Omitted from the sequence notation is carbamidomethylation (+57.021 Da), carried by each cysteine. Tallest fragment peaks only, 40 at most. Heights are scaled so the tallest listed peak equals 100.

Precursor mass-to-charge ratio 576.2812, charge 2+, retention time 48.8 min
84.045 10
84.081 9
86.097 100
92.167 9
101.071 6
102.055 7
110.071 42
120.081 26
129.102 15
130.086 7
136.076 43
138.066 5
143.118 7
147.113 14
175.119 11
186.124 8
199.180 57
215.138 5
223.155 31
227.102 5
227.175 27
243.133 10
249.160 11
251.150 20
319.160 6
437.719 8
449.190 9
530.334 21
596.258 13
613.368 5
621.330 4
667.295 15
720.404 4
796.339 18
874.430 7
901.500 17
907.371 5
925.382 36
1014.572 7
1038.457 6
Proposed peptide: LLEEAFNCR - almost certain, 99%
Modifications: only the fixed ones; Chemical formula: C49H78N14O16S; Matched intensity: 53%; Backbone bonds with an ion: 7 of 8; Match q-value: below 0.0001; Species: Mus musculus; Residues whose order the peaks leave open: N7-C8
Peak identities: 175.119 (y1+); 449.190 (y3+); 596.258 (y4+); 667.295 (y5+); 796.339 (y6+); 925.382 (y7+); 1038.457 (y8+); 227.175 (b2+); 907.371 (y7-H2O+); 199.180 (a2+); 215.138 (int LE-CO); 243.133 (int LE); 84.045 (imm(E-H2O)); 86.097 (imm(L/I)); 102.055 (imm(E)); 120.081 (imm(F))

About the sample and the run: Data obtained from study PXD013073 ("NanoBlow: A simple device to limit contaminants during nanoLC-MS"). In terms of species, the sample is from Mus musculus. The digest was prepared with trypsin. Measured on Q Exactive (HCD).